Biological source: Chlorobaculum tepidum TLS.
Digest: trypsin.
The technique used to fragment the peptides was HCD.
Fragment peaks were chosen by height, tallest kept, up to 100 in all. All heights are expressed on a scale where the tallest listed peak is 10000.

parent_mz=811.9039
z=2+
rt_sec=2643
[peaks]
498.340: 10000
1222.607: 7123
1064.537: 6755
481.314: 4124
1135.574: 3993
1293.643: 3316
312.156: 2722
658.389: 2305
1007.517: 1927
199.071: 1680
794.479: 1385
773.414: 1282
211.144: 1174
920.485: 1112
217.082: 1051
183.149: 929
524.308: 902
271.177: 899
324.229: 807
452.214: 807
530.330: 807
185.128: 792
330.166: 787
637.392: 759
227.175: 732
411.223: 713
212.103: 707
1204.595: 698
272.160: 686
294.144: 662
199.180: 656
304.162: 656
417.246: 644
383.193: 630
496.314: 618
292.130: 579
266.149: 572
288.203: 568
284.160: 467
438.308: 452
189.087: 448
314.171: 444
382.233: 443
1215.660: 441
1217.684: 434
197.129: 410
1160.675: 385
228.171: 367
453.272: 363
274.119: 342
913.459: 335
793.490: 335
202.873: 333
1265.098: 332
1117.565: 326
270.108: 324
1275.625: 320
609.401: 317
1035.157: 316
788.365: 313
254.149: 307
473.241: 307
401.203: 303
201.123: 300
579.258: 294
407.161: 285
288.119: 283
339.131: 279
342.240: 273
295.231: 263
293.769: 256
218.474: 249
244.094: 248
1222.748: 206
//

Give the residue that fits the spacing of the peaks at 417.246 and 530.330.
They sit 113.084 apart, and that matches leucine or isoleucine (L/I) (residue mass 113.084).

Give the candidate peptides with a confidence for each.
ESLASAGSFDQLLER (prob. 0.99)

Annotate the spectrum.
| m/z | ion |
|---|---|
| 1222.607 | y11+ |
| 1064.537 | y9+ |
| 1135.574 | y10+ |
| 1293.643 | y12+ |
| 312.156 | b3-H2O+ |
| 658.389 | y5+ |
| 1007.517 | y8+ |
| 199.071 | b2-H2O+ |
| 773.414 | y6+ |
| 920.485 | y7+ |
| 217.082 | b2+ |
| 530.330 | y4+ |
| 185.128 | internal-LA |
| 330.166 | b3+ |
| 227.175 | internal-LL |
| 1204.595 | y11-H2O+ |
| 272.160 | internal-SLA |
| 199.180 | internal-LL-CO |
| 304.162 | y2+ |
| 417.246 | y3+ |
| 383.193 | b4-H2O+ |
| 292.130 | internal-GSF |
| 189.087 | a2+ |
| 274.119 | internal-GSF-H2O |
| 1117.565 | y10-H2O+ |
| 1275.625 | y12-H2O+ |
| 254.149 | internal-SLA-H2O |
| 401.203 | b4+ |
| 201.123 | internal-SL |
| 244.094 | internal-DQ |

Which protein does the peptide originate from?
Hydrolase, haloacid dehalogenase-like family (CT1315, Q8KCU5), residues 532 to 546.

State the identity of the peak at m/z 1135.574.
The ion at m/z 1135.574 is y10+, corresponding to the last 10 residues (AGSFDQLLER), charge 1+.

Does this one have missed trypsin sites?
It has none.